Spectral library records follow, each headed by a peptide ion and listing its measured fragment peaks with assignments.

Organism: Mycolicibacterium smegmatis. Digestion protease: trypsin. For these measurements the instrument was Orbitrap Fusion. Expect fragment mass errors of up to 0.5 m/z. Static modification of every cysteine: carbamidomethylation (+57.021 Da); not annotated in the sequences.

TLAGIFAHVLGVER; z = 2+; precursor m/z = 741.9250
129.14 105
130.13 74
136.03 129
143.08 100
159.12 69
169.14 65
171.13 83
175.09 320 y(1)
183.14 64
185.14 67
187.16 999 a(2)
199.16 72
209.13 79
214.16 82
215.14 514 b(2)
227.15 79
242.10 136
268.27 85 b(3)-18
272.18 107
283.11 83
286.12 92 b(3)
299.23 88
304.13 87 y(2)
325.22 140 b(4)-18
343.22 356 b(4)
344.08 86
355.17 59
356.16 66
357.19 59
389.24 68
405.31 267 y(7)^2
427.20 63
428.28 170 a(5)
438.22 106 b(5)-18
456.27 89 b(5)
460.28 270 y(4)
514.34 202 y(9)^2
558.38 63
571.15 84 y(10)^2
573.37 369 y(5)
585.40 96 b(6)-18
597.33 85
599.50 256 y(11)^2
625.39 75
634.96 409 y(12)^2
672.43 408 y(6)
680.97 83
696.47 62
809.53 653 y(7)
810.43 162 y(7) 13C
811.50 69 b(8)
812.46 69
829.00 64
843.94 70
880.54 620 y(8)
881.53 168 y(8) 13C
1027.63 971 y(9)
1028.57 321 y(9) 13C
1140.71 99 y(10)
1141.81 66 y(10) 13C
1197.72 273 y(11)
1198.66 122 y(11) 13C
1268.76 372 y(12)
1269.73 155 y(12) 13C
Probability: 0.99

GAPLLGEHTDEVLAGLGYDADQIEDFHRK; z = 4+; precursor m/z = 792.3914
129.07 232 b(2)
130.09 141
136.14 297 imm. Y
147.15 138 y(1)
157.10 133
159.08 122
173.14 158
175.14 163
183.19 276
185.10 225
187.15 147
193.15 272
201.14 139
211.18 186
221.01 177
226.12 183 b(3)
235.18 225
324.19 146
432.47 130
496.95 311
497.85 166
523.28 126
532.17 139
537.56 132
546.50 368
550.97 120
559.50 137
587.37 356 y(4)
624.83 127
629.98 327 y(10)^2
657.62 125
667.06 169 b(13)^2
669.35 125
687.61 182 y(11)^2
688.45 177
702.45 241 y(5) or b(14)^2
760.42 124
763.61 125
769.38 124
770.72 205
797.59 999 y(13)^2
798.57 215
831.34 277 y(6)
832.52 142 y(6) 13C
845.30 141
854.09 269 y(14)^2
882.70 634 y(15)^2
906.08 141 y(24)^3
909.37 205
918.20 472 y(16)^2
920.21 130
943.17 385
944.20 269
974.62 221 y(17)^2
981.56 121 b(20)-18^2 or y(26)^3
990.47 121 b(20)^2
992.52 197
1072.60 157 y(8)
1073.68 154
1091.59 182
1118.53 127
1120.54 202 b(11)
1219.71 196 b(12)
1220.68 126 b(12) 13C
Probability: 0.99